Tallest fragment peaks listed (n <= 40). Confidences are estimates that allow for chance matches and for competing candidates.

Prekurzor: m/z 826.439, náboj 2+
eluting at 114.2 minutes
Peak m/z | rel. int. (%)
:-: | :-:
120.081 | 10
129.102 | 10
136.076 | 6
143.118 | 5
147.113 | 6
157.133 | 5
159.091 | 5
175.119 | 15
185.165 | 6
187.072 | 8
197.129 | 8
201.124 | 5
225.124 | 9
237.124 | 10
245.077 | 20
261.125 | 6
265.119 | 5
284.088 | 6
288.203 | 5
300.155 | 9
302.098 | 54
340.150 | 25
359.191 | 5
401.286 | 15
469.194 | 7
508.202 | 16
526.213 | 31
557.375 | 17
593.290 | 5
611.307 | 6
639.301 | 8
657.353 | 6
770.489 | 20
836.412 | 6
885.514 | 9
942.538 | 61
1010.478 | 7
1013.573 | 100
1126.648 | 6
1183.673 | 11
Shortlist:
1. [Gln->pyro-Glu]-QLDEGIAGDNVGVLLR [99%]
Monoisotopic mass: 1650.8577 Da
Intensity explained: 81%
Backbone bonds with an ion: 12 of 15
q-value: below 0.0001
Ions assigned: 175.119: y1, 187.072: EG internal, 197.129: a2, 225.124: b2, 245.077: DE internal, 284.088: DEG-H2O internal, 288.203: y2, 300.155: EGI internal, 302.098: DEG internal, 340.150: b3, 401.286: y3, 469.194: b4, 508.202: b5-H2O, 526.213: b5, 557.375: y5, 611.307: a6, 639.301: b6, 770.489: y7, 885.514: y8, 942.538: y9, 1013.573: y10, 1126.648: y11, 1183.673: y12

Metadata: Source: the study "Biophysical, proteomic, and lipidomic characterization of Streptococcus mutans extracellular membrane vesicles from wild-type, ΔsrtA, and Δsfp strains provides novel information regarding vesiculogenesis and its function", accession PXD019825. Organism of origin: Streptococcus mutans serotype C. Experimental condition: material: cytoplasmic membrane; medium: Terleckyj defined medium; genotype: srtA deletion. Enzymatic digestion was performed using trypsin. The peptides were measured on Q Exactive HF.